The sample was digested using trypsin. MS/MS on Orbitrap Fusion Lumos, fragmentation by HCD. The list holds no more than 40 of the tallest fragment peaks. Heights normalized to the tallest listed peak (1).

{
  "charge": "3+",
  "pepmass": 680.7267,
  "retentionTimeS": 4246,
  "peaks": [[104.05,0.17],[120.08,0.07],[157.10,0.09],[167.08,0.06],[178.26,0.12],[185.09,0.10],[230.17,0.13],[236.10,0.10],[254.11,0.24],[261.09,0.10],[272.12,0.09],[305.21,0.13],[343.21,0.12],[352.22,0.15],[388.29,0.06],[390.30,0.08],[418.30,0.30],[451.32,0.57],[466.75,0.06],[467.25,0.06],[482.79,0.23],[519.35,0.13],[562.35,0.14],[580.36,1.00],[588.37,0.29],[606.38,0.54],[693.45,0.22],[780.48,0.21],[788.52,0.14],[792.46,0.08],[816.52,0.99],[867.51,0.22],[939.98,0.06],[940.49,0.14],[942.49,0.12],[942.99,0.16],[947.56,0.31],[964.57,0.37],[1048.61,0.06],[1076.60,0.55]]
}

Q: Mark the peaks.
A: 451.32: y1+, 580.36: y2+, 693.45: y3+, 780.48: y4+, 867.51: y5+, 964.57: y6+, 482.79: y6++, 418.30: b1+, 519.35: b2+, 606.38: b3+, 816.52: b5+, 947.56: b6+, 1076.60: b7+, 562.35: y2-H2O+, 588.37: b3-H2O+, 390.30: a1+, 788.52: a5+, 1048.61: a7+, 157.10: internal SP-CO, 167.08: internal SP-H2O, 185.09: internal SP, 254.11: internal PSS-H2O, 261.09: internal ME, 272.12: internal PSS, 104.05: imm M, 305.21: intact tag

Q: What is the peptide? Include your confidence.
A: [+304.2071]-ITSPLMEPSSIEK[+304.2071]
Confidence: 99%
Alternatives: none close

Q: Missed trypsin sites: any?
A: The peptide contains none.

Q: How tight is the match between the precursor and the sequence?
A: The m/z calculates to 680.7229, so the error is +5.5 ppm.

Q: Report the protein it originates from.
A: Proteasome subunit alpha type-5 (Psma5, Q9Z2U1), residues 54 to 66.